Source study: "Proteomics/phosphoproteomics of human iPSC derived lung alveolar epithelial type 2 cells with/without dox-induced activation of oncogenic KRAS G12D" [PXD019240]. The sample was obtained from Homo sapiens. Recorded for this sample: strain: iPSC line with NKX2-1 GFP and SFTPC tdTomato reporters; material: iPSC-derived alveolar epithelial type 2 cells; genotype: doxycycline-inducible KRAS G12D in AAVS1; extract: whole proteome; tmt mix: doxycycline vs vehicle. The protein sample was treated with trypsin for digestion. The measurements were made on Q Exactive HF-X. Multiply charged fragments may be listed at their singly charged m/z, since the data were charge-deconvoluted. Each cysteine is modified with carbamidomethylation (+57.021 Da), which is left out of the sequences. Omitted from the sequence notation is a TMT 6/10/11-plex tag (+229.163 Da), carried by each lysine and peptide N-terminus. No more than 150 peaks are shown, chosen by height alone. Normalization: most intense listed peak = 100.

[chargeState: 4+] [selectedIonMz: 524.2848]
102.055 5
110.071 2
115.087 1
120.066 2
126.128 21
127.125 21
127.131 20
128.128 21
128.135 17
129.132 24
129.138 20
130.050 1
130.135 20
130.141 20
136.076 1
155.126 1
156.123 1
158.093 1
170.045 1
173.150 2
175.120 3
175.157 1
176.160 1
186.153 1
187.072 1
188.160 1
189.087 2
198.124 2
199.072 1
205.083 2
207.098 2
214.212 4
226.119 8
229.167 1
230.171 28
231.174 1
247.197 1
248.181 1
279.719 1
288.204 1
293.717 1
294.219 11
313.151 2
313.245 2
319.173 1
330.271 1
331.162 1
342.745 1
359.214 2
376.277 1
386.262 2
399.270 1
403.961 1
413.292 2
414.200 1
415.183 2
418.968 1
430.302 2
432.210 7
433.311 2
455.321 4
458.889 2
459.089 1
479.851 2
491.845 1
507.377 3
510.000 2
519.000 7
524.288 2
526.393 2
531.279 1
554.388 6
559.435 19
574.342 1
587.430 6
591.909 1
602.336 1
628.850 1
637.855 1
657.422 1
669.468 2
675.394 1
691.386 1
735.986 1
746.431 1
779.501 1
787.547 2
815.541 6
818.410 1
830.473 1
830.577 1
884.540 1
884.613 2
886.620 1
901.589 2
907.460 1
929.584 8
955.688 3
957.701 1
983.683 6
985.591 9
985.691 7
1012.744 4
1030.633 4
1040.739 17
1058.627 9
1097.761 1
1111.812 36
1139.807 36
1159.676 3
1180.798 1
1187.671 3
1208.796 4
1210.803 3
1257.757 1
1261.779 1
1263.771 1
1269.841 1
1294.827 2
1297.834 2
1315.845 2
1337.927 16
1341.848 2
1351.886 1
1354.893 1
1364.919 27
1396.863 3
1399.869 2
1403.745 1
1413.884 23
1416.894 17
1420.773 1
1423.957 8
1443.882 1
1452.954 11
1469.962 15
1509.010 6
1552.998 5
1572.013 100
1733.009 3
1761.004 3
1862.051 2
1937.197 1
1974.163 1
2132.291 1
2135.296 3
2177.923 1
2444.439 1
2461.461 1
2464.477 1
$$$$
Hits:
1. EVKNEESEKEDA, 90%
Formula: C80[13C]12H151N18[15N]3O33
Error: +0.2 ppm
Bond coverage: 9 of 11
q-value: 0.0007
Observed mass: 2093.110 Da
Stretches of unproven order: V2-K3, D11-A12
Interpreted peaks:
  102.055 E immonium
  126.128 reporter
  127.125 reporter
  127.131 reporter
  128.128 reporter
  128.135 reporter
  129.132 reporter
  129.138 reporter
  130.135 reporter
  130.141 reporter
  187.072 y2-18
  205.083 y2
  230.171 cleaved tag
  231.174 cleaved tag M+1
  359.214 b1
  399.270 b3-18(2+)
  524.288 prec(4+)
  628.850 b7-18(2+)
  637.855 b7(2+)
  691.386 y4
  787.547 a3
  815.541 b3
  901.589 a4
  907.460 y6
  929.584 b4
  1030.633 a5
  1058.627 b5
  1159.676 a6
  1187.671 b6
  1403.745 b8
  1733.009 a9
  1761.004 b9